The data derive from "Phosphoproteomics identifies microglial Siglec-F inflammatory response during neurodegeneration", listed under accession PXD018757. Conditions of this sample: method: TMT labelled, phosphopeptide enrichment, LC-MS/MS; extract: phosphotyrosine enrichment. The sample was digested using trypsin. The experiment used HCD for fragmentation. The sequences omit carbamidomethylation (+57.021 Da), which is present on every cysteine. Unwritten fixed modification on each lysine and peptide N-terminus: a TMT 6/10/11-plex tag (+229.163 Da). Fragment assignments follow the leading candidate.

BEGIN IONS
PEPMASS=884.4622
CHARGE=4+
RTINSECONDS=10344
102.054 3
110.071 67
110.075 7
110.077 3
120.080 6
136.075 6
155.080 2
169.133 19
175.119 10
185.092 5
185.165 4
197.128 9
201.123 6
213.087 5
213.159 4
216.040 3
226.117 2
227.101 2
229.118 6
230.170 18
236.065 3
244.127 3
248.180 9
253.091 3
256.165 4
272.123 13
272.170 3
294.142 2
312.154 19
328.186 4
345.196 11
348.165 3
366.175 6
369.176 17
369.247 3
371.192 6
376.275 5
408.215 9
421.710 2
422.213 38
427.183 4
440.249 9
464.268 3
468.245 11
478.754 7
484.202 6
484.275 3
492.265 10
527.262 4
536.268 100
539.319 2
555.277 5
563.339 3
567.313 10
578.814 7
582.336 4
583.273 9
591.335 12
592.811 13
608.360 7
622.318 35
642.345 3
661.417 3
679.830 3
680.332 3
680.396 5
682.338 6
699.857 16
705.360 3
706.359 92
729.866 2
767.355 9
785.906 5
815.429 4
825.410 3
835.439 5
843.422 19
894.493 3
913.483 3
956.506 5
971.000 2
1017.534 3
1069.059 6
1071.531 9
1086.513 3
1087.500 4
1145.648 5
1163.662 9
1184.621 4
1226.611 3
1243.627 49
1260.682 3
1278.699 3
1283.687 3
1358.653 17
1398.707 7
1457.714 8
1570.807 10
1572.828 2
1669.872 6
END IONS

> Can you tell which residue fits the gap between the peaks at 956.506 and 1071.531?
The observed gap, 115.025, agrees with the residue mass of aspartate (D), 115.027.

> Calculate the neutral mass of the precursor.
By the relation M = (m/z − 1.00728) × 4, M is 3533.820 Da.

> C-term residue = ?
Residue: arginine (R).

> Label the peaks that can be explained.
175.119	y1
661.417	y3
1017.534	y5
1243.627	y7
622.318	y7 2+
1358.653	y8
679.830	y8 2+
1457.714	y9
1570.807	y10
785.906	y10 2+
1669.872	y11
835.439	y11 2+
913.483	y13 2+
971.000	y14 2+
1069.059	y16 2+
345.196	b1
492.265	b2
591.335	b3
706.359	b4
843.422	b5
422.213	b5 2+
956.506	b6
478.754	b6 2+
1071.531	b7
536.268	b7 2+
1184.621	b8
592.811	b8 2+
1283.687	b9
642.345	b9 2+
1398.707	b10
699.857	b10 2+
1226.611	y7-NH3
825.410	b5-H2O
527.262	b7-H2O 2+
464.268	a2
563.339	a3
815.429	a5
169.133	internal PV-CO
185.092	internal DP-CO
185.165	internal LV-CO
197.128	internal PV
201.123	internal ID-CO
213.087	internal DP
213.159	internal LV
227.101	internal PE
229.118	internal ID
253.091	internal DH
256.165	internal GVV
272.123	internal VDG
312.154	internal VDP
328.186	internal DLV
366.175	internal DHI
369.176	internal PVDG
369.247	internal GVVL
371.192	internal VDGV
427.183	internal DPVD
468.245	internal PVDGV
567.313	internal PVDGVV
102.054	imm(E)
110.071	imm(H)
120.080	imm(F)
136.075	imm(Y)
216.040	imm(Y(ph))
230.170	tag ion
680.332	y8 2+ isotope

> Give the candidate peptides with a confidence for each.
DFVDHIDLVDPVDGVVLVDPEY(+79.97)LKER
Match confidence: 0.99